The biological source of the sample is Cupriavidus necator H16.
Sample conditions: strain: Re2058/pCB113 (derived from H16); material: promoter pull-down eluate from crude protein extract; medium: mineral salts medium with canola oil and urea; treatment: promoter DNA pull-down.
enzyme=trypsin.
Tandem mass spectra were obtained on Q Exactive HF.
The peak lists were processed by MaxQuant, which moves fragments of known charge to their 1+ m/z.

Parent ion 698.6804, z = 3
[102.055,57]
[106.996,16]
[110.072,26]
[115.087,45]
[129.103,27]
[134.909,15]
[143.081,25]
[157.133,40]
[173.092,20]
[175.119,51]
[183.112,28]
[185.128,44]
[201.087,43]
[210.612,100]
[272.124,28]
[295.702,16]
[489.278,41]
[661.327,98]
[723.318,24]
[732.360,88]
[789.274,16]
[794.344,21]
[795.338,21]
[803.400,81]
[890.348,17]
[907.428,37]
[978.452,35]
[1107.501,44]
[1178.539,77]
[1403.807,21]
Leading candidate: AADQEHAALAEAIAAGDATAAR (99%)
Formula: C86H140N28O33; Error: +2.7 ppm; Share of listed intensity explained: 75%; Protein's organism: Cupriavidus necator; Observed mass: 2093.019 Da
Peak identities:
Imm-E: 102.055
Imm-H: 110.072
a2: 115.087
b2: 143.081
AL-CO internal: 157.133
AT internal: 173.092
y1: 175.119
AL internal: 185.128
AE internal: 201.087
AEA internal: 272.124
y5: 489.278
y7: 661.327
y8: 732.360
b8: 794.344
y9: 803.400
b9: 907.428
b10: 978.452
b11: 1107.501
b12: 1178.539